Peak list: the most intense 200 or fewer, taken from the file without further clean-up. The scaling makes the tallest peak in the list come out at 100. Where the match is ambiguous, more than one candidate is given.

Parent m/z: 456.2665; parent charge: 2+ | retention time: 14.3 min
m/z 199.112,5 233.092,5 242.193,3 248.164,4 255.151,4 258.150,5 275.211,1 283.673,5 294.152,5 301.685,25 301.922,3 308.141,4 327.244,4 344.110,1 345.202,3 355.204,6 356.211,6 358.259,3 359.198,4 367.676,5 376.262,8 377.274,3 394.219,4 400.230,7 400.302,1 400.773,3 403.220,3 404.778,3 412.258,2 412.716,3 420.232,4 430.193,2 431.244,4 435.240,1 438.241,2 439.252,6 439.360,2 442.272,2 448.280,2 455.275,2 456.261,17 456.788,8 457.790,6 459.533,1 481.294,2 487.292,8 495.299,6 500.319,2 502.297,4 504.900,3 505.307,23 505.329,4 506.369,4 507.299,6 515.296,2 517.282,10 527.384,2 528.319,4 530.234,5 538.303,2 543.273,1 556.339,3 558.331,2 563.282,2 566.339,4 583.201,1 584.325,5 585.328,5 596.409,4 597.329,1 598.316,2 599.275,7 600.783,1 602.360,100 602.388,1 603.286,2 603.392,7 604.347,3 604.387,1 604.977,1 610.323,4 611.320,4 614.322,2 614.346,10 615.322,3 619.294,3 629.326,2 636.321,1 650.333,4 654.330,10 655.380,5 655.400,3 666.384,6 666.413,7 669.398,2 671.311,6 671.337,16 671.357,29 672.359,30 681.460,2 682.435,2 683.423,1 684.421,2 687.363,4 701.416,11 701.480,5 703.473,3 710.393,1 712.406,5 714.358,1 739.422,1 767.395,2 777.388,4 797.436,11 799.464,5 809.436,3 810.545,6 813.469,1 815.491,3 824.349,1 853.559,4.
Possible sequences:
* (-17.03)-QVVPEKTK, very high, 98%
Elemental formula: C41H70N10O13
Theoretical neutral mass: 910.5124 Da
Precursor error: +6.6 ppm
Backbone bonds with an ion: 4 of 7
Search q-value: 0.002
Order not shown by the fragments: Q1-V3, T7-K8
Peak assignments: y2 248.16, y5++ 301.69, PEK internal 355.20, EKT internal 359.20, y3 376.26, y4-H2O 487.29, y4 505.31, y5-NH3 585.33, y5 602.36, y6-H2O 683.42

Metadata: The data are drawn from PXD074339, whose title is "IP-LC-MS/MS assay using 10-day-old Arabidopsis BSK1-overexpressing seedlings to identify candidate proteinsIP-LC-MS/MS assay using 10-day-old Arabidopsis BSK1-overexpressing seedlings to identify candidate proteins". Species sampled: Arabidopsis thaliana. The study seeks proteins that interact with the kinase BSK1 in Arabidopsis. Recorded for this sample: material: seedlings; time: 10 days; extract: anti-GFP immunoprecipitation. Proteolytic enzyme: trypsin. Instrument = timsTOF Pro; fragmentation = CID.